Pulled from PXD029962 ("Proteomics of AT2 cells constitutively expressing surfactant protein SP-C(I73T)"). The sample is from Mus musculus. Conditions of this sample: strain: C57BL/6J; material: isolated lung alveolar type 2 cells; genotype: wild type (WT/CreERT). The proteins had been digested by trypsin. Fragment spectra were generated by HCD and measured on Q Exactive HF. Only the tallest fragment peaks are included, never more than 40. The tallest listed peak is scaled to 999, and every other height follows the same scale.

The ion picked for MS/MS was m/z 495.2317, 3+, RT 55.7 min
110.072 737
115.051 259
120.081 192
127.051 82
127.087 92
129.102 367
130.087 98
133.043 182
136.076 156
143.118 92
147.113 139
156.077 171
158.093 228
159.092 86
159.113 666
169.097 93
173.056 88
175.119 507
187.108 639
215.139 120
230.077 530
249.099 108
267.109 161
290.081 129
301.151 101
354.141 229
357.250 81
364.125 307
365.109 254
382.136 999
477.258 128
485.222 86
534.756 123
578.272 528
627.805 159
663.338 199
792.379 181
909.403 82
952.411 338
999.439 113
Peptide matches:
#1 GGDVSVC(+57.02)EWYRR (99%)
Mods: carbamidomethylation on C7
Precursor error: +4.0 ppm
Share of listed intensity explained: 38%
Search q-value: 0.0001
Organism: Mus musculus
Observed mass: 1482.673 Da
Order taken from the database: C7-R11
Assignments: {"b2": 115.051, "immonium C(cam)": 133.043, "immonium Y": 136.076, "y1-NH3": 158.093, "immonium W": 159.092, "y1": 175.119, "b3": 230.077, "y3-NH3": 477.258, "y6²⁺": 485.222, "y7²⁺": 534.756, "y8²⁺": 578.272, "y9²⁺": 627.805, "y4-NH3": 663.338, "y5-NH3": 792.379, "y6-NH3": 952.411}